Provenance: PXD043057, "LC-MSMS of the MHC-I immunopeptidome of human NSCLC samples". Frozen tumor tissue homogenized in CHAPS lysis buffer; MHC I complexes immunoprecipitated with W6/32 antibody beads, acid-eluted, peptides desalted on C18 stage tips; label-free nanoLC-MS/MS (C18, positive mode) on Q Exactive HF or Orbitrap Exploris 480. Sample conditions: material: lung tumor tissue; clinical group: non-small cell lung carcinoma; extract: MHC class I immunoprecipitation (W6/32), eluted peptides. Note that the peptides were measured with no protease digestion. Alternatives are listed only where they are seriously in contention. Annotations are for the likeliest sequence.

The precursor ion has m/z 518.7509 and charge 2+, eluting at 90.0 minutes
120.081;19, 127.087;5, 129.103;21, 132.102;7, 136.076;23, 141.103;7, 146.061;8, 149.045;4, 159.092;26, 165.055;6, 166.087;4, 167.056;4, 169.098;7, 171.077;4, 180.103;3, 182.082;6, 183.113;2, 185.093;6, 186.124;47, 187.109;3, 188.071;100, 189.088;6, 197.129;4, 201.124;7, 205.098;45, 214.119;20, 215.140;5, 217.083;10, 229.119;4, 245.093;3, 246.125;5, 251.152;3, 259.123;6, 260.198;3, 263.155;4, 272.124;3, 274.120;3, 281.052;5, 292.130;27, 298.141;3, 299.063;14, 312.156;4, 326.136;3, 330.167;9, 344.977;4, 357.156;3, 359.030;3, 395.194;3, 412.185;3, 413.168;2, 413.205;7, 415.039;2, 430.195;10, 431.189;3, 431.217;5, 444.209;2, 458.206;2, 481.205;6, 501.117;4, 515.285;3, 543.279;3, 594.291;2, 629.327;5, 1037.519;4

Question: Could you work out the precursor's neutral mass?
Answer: Taking the proton mass 1.00728 off the m/z and then multiplying by 2 gives 1035.487 Da.

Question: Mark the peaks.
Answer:
| m/z | ion |
|---|---|
| 159.092 | immonium W |
| 186.124 | a(2) |
| 205.098 | y(1) |
| 214.119 | b(2) |
| 274.120 | y(2)-H2O |
| 292.130 | y(2) |
| 298.141 | b(3)-NH3 |
| 312.156 | internal TDL-H2O |
| 330.167 | internal TDL |
| 412.185 | b(4)-H2O |
| 413.168 | b(4)-NH3 |
| 430.195 | b(4) |
| 431.217 | internal TDLT |
| 515.285 | a(5) |
| 543.279 | b(5) |

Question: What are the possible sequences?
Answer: NVTDLTTSW, very high

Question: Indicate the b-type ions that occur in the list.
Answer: b2, b4 and b5.

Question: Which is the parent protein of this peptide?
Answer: [F-actin]-monooxygenase MICAL2 (MICAL2, O94851), residues 537 to 545.